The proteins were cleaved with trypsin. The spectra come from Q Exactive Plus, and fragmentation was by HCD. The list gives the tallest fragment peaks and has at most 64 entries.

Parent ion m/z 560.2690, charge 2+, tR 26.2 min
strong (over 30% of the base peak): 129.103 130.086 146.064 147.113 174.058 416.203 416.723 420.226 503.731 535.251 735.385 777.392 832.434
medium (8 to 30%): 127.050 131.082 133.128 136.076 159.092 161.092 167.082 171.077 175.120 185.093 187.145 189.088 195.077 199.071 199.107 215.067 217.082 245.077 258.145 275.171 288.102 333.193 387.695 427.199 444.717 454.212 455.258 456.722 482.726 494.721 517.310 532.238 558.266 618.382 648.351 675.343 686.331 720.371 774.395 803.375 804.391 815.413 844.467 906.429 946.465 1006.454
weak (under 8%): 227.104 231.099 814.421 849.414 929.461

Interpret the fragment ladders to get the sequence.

For the precursor at m/z 560.2690 in charge state 2+, the neutral mass is 1118.523 Da.

y series, read from the C-terminus, beginning at water plus a proton (19.018):
y1 147.113: +128.095 = K
y2 275.171: +128.058 = Q
y? 517.310: +242.139 = a gap that could be E + L/I, or K + N
y? 648.351: +131.041 = M
y? 735.385: +87.034 = S
y? 832.434: +97.049 = P
From the last y ion to the intact peptide (MH+): 287.10 = a gap that this step does not resolve

The b ions, taken from the N-terminus, build up from a proton (1.007):
b1 174.058: +173.051 = M with the terminal +42.01
b2 288.102: +114.044 = N

Partial sequence: [+42.0106]-MNPSM[gap 242.139]QK.

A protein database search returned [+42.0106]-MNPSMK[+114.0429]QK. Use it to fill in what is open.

242.139 Da is K[+114.0429], whose residues add up to 242.138.
The whole peptide comes to 1118.521 Da, against 1118.523 measured.

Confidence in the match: 0.99
Peak annotations: 832.434 is y6 | 416.723 is y6^2 | 147.113 is y1 | 146.064 is a1 | 129.103 is y1-18 | 174.058 is b1 | 735.385 is y5 | 130.086 is y1-17 | 288.102 is b2 | 648.351 is y4 | 517.310 is y3 | 686.331 is internal PSMK[+114.0429]Q | 275.171 is y2 | 167.082 is internal PS-18 | 815.413 is y6-17 | 258.145 is y2-17 | 185.093 is internal PS | 814.421 is y6-18 | 929.461 is y7-17